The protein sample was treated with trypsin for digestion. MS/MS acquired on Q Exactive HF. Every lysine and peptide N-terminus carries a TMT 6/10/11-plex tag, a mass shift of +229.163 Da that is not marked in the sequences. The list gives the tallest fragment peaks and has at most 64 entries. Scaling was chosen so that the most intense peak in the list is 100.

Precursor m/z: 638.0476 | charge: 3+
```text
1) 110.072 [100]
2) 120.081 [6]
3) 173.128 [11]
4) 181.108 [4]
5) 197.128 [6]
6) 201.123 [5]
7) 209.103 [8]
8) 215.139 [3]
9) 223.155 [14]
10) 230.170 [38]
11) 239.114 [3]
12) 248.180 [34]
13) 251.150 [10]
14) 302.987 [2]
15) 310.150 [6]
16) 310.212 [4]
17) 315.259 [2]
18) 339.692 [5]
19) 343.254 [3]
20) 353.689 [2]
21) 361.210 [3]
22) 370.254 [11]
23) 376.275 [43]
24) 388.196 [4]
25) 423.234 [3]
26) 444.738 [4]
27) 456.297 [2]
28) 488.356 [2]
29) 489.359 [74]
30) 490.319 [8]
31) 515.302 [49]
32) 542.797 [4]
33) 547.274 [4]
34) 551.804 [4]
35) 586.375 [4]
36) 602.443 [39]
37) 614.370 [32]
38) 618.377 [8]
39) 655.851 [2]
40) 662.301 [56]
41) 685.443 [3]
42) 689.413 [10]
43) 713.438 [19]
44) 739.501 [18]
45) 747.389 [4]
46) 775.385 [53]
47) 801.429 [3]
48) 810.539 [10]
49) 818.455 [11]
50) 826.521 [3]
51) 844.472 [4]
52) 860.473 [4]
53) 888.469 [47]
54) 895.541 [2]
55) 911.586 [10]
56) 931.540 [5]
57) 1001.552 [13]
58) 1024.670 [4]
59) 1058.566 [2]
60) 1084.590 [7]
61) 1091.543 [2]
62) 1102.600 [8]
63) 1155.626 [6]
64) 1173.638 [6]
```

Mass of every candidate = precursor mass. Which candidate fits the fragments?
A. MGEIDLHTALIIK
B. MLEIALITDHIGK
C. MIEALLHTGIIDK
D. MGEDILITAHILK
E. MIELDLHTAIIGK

Answer D: MGEDILITAHILK. Matched fragment ions of the b and y series: 9 for A, 2 for B, 2 for C, 18 for D and 2 for E.

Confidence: 99%
Assigned peaks: 376.275 = y1+; 489.359 = y2+; 602.443 = y3+; 739.501 = y4+; 370.254 = y4++; 810.539 = y5+; 911.586 = y6+; 456.297 = y6++; 1024.670 = y7+; 361.210 = b1+; 547.274 = b3+; 662.301 = b4+; 775.385 = b5+; 888.469 = b6+; 1001.552 = b7+; 1102.600 = b8+; 1173.638 = b9+; 655.851 = b10++; 1084.590 = b8-H2O+; 1155.626 = b9-H2O+; 747.389 = a5+; 860.473 = a6+; 181.108 = internal AH-CO; 197.128 = internal IT-H2O; 209.103 = internal AH; 215.139 = internal IT; 223.155 = internal HI-CO; 251.150 = internal HI; 310.150 = internal TAH; 423.234 = internal ITAH; 110.072 = Imm-H; 230.170 = intact tag